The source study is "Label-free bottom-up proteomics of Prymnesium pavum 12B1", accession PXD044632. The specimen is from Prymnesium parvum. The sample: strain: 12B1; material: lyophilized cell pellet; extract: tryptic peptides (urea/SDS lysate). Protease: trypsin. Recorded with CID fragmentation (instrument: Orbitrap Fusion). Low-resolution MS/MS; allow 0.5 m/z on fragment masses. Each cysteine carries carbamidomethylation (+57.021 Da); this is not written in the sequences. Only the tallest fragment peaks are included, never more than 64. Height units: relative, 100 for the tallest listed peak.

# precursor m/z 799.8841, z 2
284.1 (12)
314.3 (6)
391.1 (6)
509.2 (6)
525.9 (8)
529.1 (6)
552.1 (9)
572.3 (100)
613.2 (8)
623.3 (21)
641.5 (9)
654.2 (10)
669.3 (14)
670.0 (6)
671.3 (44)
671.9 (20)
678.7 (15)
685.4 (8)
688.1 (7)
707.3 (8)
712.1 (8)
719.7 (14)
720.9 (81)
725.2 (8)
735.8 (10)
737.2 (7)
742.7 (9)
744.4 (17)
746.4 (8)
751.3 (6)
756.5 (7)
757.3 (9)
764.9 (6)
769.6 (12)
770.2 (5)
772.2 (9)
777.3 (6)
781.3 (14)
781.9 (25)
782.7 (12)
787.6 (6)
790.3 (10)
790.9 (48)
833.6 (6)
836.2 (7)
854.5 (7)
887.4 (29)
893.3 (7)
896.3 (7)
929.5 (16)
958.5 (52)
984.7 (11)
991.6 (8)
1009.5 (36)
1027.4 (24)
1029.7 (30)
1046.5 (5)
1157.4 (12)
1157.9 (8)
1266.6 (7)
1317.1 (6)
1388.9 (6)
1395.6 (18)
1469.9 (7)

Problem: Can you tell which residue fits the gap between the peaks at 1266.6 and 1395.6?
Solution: For a gap of 129.0, the match is glutamate (E), with residue mass 129.0.

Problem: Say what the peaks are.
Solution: 572.3: y6, 720.9: y16++, 958.5: y10, 790.9: precursor-H2O++, 1009.5: b12-H2O, 1029.7: y11, 887.4: y9, 1027.4: b12, 623.3: b8-H2O, 1395.6: b16, 1157.4: y13, 552.1: b7-H2O, 685.4: y7, 1266.6: b15, 896.3: b11-H2O

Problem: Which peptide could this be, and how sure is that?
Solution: GTPADGAAADSIPAAEGK
Conf.: 99%

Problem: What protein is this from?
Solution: JmjC domain-containing protein (AB1Y20_004738, A0AB34IXC6), residues 184 to 201.

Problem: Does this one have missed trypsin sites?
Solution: No missed sites.

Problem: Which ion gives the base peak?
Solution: m/z 572.3 is identified as y6, representing the last 6 residues (PAAEGK), charge 1+.

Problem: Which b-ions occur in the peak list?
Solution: b12, b15 and b16.